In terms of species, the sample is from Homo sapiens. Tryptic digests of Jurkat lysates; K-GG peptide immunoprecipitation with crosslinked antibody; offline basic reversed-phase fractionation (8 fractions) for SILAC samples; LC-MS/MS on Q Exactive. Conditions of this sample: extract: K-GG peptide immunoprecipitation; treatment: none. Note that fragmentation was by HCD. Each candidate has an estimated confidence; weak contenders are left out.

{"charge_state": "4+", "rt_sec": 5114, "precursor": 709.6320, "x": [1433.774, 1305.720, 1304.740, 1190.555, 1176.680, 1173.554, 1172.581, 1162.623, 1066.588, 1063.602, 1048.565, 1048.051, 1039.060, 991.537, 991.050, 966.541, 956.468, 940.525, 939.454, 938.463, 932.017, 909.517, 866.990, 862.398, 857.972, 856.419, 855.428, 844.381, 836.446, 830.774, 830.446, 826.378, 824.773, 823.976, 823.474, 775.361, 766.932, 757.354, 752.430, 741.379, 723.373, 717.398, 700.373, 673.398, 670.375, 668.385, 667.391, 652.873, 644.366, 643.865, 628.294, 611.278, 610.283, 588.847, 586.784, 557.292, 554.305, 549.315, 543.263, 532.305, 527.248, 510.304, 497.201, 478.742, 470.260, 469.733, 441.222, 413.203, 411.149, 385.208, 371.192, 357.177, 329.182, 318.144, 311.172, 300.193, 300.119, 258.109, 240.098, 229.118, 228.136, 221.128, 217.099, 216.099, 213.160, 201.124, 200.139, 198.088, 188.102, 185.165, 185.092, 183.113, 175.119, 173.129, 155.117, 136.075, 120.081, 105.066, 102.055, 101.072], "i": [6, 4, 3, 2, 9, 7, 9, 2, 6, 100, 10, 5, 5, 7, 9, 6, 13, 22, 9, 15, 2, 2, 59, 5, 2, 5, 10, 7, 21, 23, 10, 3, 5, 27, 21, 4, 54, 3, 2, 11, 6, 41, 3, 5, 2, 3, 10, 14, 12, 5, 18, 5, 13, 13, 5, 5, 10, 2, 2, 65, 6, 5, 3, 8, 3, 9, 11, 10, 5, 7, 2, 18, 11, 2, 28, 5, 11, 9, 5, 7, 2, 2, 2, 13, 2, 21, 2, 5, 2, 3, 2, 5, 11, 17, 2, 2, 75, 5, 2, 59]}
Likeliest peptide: ISQPSDINTFSLVEQ(+0.98)LPGKLLEHRI 70% or ISQPSDINTFSLVEQLPGKLLEHR(+0.98)I 20%
Organism: Homo sapiens
Neutral mass: 2834.499 Da
Matched peaks for the first candidate: 554.305 [y_4], 667.391 [y_5], 1304.740 [y_11], 652.873 [y_11(2+)], 1433.774 [y_12], 717.398 [y_12(2+)], 766.932 [y_13(2+)], 823.474 [y_14(2+)], 549.315 [y_14(3+)], 866.990 [y_15(2+)], 940.525 [y_16(2+)], 991.050 [y_17(2+)], 1048.051 [y_18(2+)], 836.446 [y_22(3+)], 201.124 [b_2], 329.182 [b_3], 628.294 [b_6], 741.379 [b_7], 855.428 [b_8], 956.468 [b_9], 1190.555 [b_11], 643.865 [y_11-18(2+)], 644.366 [y_11-17(2+)], 857.972 [y_15-18(2+)], 932.017 [y_16-17(2+)], 1039.060 [y_18-18(2+)], 183.113 [b_2-18], 311.172 [b_3-18], 610.283 [b_6-18], 611.278 [b_6-17], 723.373 [b_7-18], 938.463 [b_9-18], 939.454 [b_9-17], 1172.581 [b_11-18], 1173.554 [b_11-17], 173.129 [a_2], 185.092 [internal PS], 102.055 [E immonium], 120.081 [F immonium], 823.976 [y_14(2+) iso1]